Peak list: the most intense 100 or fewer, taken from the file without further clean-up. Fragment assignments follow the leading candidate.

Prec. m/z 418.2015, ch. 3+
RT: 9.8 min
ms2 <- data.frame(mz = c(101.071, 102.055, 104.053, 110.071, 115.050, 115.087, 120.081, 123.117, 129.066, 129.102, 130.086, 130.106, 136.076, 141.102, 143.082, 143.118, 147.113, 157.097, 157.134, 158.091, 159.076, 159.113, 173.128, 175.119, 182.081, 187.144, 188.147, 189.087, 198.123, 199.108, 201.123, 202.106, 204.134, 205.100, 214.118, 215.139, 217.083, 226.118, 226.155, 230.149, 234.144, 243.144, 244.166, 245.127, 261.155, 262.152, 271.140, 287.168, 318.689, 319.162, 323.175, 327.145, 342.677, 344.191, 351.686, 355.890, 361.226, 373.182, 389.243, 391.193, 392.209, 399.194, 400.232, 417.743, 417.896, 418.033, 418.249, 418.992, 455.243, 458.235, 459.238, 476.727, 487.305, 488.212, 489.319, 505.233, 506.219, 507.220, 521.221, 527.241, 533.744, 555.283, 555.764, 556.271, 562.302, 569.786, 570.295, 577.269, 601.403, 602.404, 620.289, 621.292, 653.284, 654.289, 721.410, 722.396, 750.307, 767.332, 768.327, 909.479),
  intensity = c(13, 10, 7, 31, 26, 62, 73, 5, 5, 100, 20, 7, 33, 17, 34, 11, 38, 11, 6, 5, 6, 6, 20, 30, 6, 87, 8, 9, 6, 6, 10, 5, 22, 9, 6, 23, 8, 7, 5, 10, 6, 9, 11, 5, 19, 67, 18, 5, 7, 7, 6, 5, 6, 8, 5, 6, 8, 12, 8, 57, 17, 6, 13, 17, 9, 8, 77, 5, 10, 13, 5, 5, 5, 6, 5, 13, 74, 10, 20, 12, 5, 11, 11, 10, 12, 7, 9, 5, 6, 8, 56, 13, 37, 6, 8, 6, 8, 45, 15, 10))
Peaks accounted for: 175.119 y1, 262.152 y2, 391.193 y3, 506.219 y4, 653.284 y5, 327.145 y5^2, 767.332 y6, 505.233 y7^2, 555.764 y8^2, 143.082 b2, 158.091 y1-NH3, 245.127 y2-NH3, 373.182 y3-H2O, 488.212 y4-H2O, 750.307 y6-NH3, 226.118 b3-H2O, 115.087 a2, 458.235 int(TK(gg)N), 102.055 immonium E, 120.081 immonium F, 459.238 int(TK(gg)N) M+1, 507.220 y4 M+1, 654.289 y5 M+1
Match: AATK(gg)NFDESR
Reliability: 0.99
Mods: a diglycine remnant of ubiquitin on K4 | Calculated monoisotopic mass: 1251.5844 Da | Intensity explained: 35% | Cleavages seen: 8 of 9 | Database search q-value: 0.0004 | Neutral mass: 1251.583 Da

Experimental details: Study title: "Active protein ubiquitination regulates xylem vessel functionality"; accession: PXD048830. Material from Arabidopsis thaliana was analysed. Conditions of this sample: material: seedling; treatment: dexamethasone (DEX); dose: 10 uM; time: 6 h; medium: Murashige and Skoog medium; extract: ubiquitin remnant (K-ε-GG) peptide immunoprecipitation. Protease for the digest: trypsin. The fragmentation method was HCD, and the measurements were made on Q Exactive Plus.